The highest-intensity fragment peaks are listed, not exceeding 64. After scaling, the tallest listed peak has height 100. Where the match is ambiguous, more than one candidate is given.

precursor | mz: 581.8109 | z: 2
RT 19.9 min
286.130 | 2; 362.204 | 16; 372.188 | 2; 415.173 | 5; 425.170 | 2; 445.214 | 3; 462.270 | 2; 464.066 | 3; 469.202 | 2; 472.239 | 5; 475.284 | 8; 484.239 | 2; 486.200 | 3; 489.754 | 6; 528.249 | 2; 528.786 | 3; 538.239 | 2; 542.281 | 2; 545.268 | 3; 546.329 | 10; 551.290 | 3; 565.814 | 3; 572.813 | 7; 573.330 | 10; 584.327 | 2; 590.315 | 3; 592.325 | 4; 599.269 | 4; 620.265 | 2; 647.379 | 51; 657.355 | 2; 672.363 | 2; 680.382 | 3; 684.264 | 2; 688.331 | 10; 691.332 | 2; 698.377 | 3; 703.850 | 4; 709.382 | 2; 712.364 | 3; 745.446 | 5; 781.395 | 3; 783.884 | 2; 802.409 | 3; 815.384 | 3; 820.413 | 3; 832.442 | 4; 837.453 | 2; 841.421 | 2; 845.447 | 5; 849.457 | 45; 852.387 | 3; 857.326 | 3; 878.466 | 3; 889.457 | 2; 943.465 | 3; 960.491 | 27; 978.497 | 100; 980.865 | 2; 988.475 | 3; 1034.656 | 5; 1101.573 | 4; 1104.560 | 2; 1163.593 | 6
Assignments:
362.204 → y3
475.284 → y4
546.329 → y5
647.379 → y6
849.457 → y7
978.497 → y8
489.754 → y8^2+
688.331 → b6
832.442 → y7-NH3
960.491 → y8-H2O
572.813 → precursor-H2O^2+
445.214 → internal-IEW[+15.9949]
Top hit: AIEW[+15.9949]TAISQK
Confidence in the match: fairly high
Alternatives: n/a
Mods: oxidation on W4
Formula: C52H83N13O17
Calculated monoisotopic mass: 1161.6030 Da
Cleavages seen: 6 of 9
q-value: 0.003
Taxon: Phytophthora nicotianae
Neutral mass: 1161.607 Da

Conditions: Sample source (organism): Phytophthora nicotianae. Sample conditions: material: zoospore flagella membrane fraction; time: zoospore stage; medium: V8 liquid medium, then 2% water agar for 7 days, zoospores released in water; extract: membrane-enriched (Mem-PER), SDS-PAGE gel band in-gel tryptic digest. Protease used: trypsin. The instrument in this experiment was timsTOF Pro.